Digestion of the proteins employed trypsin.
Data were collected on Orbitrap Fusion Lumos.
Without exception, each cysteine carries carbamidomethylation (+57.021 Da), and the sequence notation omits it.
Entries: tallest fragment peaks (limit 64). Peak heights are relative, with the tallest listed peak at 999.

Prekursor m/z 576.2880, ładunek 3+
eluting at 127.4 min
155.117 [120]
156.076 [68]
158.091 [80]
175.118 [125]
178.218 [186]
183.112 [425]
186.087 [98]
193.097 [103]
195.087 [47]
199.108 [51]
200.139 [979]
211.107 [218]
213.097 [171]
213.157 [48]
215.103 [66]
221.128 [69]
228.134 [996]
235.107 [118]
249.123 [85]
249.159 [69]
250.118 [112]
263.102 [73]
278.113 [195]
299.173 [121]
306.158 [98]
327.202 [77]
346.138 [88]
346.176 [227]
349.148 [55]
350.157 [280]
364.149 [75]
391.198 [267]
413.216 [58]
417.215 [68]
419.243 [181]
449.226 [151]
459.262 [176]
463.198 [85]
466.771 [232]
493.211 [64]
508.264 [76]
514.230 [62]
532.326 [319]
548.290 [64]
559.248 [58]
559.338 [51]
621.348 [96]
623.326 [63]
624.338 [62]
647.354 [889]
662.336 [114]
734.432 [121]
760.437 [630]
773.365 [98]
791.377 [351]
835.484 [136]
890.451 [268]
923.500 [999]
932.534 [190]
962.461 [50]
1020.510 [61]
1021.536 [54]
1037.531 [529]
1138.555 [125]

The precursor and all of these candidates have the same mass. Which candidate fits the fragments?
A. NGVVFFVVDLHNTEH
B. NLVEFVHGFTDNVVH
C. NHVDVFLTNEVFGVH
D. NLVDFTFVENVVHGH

D: NLVDFTFVENVVHGH.

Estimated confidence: confident, 99%
Peak labels: 156.076 y_1; 195.087 y_2-H2O; 200.139 a_2; 211.107 b_2-NH3; 213.097 y_2; 228.134 b_2; 327.202 b_3; 346.138 DFT-H2O internal; 350.157 y_3; 364.149 DFT internal; 449.226 y_4; 548.290 y_5; 662.336 y_6; 773.365 y_7-H2O; 791.377 y_7; 890.451 y_8; 1138.555 y_10